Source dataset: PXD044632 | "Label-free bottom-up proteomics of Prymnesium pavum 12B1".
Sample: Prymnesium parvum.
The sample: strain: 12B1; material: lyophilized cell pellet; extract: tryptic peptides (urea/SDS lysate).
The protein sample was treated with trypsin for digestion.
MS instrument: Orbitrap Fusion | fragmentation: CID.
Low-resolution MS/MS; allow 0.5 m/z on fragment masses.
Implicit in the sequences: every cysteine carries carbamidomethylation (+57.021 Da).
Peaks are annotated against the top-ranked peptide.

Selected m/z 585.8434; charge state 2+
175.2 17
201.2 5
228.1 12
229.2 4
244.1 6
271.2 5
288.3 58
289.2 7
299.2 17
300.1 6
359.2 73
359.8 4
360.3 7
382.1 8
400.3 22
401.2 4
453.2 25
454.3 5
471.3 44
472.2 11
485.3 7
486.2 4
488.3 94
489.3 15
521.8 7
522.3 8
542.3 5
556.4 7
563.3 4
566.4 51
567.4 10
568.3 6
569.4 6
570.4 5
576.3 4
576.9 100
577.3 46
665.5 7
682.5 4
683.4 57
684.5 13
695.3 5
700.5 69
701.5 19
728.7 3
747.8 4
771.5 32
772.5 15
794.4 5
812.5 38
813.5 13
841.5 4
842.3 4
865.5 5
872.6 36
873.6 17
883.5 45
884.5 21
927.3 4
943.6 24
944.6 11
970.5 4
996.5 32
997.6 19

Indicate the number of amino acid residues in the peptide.
Number of residues: 12.

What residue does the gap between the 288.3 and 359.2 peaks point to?
The gap comes to 70.9. The residue that fits is alanine (A), residue mass 71.0.

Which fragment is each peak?
  576.9 precursor-H2O++
  488.3 y4+
  359.2 y3+
  700.5 y6+
  288.3 y2+
  683.4 b8+
  566.4 b7-H2O+
  883.5 b10+
  471.3 b6+
  812.5 b9+
  872.6 y8+
  771.5 y7+
  996.5 b11+
  453.2 b6-H2O+
  943.6 y9+
  400.3 b5+
  884.5 b10+ 13C
  997.6 b11+ 13C
  701.5 y6+ 13C
  175.2 y1+
  299.2 b4+
  873.6 y8+ 13C
  772.5 y7+ 13C
  489.3 y4+ 13C
  684.5 b8+ 13C
  813.5 b9+ 13C
  228.1 b3+
  944.6 y9+ 13C
  472.2 b6+ 13C
  567.4 b7-H2O+ 13C
  382.1 b5-H2O+
  665.5 b8-H2O+
  556.4 a7+
  454.3 b6-H2O+ 13C
  794.4 b9-H2O+
  865.5 b10-H2O+
  682.5 y6-H2O+
  401.2 b5+ 13C

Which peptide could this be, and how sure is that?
{"GAVATALVEALR": "99%"}

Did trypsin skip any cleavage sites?
Missed sites: 0.

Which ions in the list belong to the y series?
y1, y2, y3, y4, y6, y7, y8 and y9.

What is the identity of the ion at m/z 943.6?
m/z 943.6: y9+, the last 9 residues (ATALVEALR), charge 1+.